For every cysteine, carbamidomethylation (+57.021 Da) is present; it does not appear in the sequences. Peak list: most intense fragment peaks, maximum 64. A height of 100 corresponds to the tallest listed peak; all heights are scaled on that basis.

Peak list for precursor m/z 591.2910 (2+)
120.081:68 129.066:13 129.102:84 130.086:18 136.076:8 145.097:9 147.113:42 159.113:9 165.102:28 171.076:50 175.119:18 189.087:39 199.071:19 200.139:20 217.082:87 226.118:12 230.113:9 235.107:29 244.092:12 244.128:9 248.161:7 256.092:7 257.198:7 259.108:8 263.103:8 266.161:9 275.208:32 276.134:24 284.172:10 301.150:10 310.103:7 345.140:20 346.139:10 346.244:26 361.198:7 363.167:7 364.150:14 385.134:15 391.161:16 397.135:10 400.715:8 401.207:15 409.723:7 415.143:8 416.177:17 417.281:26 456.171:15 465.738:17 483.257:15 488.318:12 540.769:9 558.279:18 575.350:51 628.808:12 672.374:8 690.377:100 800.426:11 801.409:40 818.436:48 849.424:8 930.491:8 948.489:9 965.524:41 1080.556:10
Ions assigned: y1 = 147.11, y2 = 275.21, y3 = 346.24, y4 = 417.28, y5 = 488.32, y6 = 575.35, y7 = 690.38, y8 = 818.44, y8^2+ = 409.72, y9^2+ = 483.26, y10^2+ = 540.77, b2 = 217.08, b3 = 364.15, y1-H2O = 129.10, y1-NH3 = 130.09, y2-H2O = 257.20, y8-H2O = 800.43, y8-NH3 = 801.41, y8-H2O^2+ = 400.72, y8-NH3^2+ = 401.21, b2-H2O = 199.07, b3-H2O = 346.14, a2 = 189.09, internal AK = 200.14, internal SAA = 230.11, internal DF-CO = 235.11, internal QD = 244.09, internal DF = 263.10, internal FQ = 276.13, internal SAAA = 301.15, internal DSAA = 345.14, internal DFQ = 391.16, imm. F = 120.08
Proposed sequence: TDFQDSAAAKK
Confidence: 99%
Formula: C50H80N14O19; Calculated mass: 1180.5724 Da; Precursor error: -4.2 ppm; Bonds covered: 10 of 10; From protein: Alpha-1-antichymotrypsin (SERPINA3, P01011); Protein positions: 168-178; Precursor neutral mass: 1180.567 Da

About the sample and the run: Species: Homo sapiens. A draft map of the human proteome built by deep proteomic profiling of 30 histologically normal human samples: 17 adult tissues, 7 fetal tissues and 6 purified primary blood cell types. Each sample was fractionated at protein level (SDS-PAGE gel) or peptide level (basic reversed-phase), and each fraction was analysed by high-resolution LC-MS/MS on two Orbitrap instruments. Fragment ions were generated by HCD.